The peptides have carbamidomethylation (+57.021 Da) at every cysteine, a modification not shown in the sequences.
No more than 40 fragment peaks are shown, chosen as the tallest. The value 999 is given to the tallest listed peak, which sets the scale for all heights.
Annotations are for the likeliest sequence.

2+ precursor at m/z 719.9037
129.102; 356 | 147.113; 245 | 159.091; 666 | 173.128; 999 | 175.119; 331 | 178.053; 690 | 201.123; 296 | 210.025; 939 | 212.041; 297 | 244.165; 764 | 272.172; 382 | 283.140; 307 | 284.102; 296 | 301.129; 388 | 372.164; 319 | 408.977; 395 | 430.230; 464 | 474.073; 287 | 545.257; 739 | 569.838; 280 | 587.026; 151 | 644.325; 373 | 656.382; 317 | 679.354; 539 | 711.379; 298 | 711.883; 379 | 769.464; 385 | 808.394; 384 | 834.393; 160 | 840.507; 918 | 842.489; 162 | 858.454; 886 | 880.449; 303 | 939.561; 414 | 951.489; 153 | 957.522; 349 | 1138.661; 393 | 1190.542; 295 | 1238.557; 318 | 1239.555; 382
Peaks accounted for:
175.119	y1 +R
272.172	y2 +P
656.382	y5 +QKQ
769.464	y6 +L
840.507	y7 +A
939.561	y8 +V
1138.661	y10 +AQ
569.838	y10 2+
301.129	b2 +WN
372.164	b3 +A
284.102	b2-NH3
711.379	prec-NH3 2+
159.091	immonium W
711.883	prec-NH3 2+ 13C
Best hit: WNAQVALQKQPR - probable
Modified residues: none
Calculated mass: 1437.7841 Da
Mass error: +6.1 ppm
Bonds covered: 8 of 11
Protein match: Small ribosomal subunit protein uS14 (rpsN, Q9HWE8)
Protein positions: 42-53
Protein's organism: Pseudomonas aeruginosa
Observed mass: 1437.793 Da
Order not shown by the fragments: W1-N2, Q8-Q10

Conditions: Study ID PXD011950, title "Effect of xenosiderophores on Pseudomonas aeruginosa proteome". Sample organism: Pseudomonas aeruginosa PAO1. Proteins were cut into peptides with trypsin. Data acquired on Q Exactive.